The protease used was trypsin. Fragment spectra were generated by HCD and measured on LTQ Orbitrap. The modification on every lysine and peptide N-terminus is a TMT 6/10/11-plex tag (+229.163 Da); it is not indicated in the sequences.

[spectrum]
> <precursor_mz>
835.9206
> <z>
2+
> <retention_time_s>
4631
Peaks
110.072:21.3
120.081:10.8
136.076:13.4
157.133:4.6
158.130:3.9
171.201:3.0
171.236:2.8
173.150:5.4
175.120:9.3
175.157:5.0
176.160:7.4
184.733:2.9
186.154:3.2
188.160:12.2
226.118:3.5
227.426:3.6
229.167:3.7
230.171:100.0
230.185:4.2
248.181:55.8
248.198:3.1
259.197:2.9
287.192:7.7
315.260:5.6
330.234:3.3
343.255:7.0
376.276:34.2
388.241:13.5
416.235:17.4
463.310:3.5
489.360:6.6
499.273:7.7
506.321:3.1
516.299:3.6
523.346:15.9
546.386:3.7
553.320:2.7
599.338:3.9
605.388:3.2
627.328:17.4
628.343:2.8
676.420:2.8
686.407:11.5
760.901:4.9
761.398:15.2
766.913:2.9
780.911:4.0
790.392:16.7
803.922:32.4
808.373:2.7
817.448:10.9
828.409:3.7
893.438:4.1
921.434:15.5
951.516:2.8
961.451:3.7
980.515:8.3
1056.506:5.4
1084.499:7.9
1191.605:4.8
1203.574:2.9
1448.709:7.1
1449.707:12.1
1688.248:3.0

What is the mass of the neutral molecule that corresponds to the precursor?
Mass (neutral) 1669.827 Da, computed as (m/z − 1.00728) × 2.

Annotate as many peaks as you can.
y1 376.276
y2 523.346
y3 686.407
y4 817.448
y5 980.515
b1 287.192
b2 416.235
y2-17 506.321
y7-64 1191.605
b3-64 499.273
b4-64 627.328
b5-64 790.392
b6-64 921.434
b7-64 1084.499
a1 259.197
a2 388.241
precursor-64^2 803.922
imm F 120.081
imm Y 136.076
intact tag 230.171

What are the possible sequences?
1. GEM[Oxidation]QYMYFK [99%]

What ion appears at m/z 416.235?
Peak m/z 416.235 -> b2: the first 2 residues (GE), charge 1+.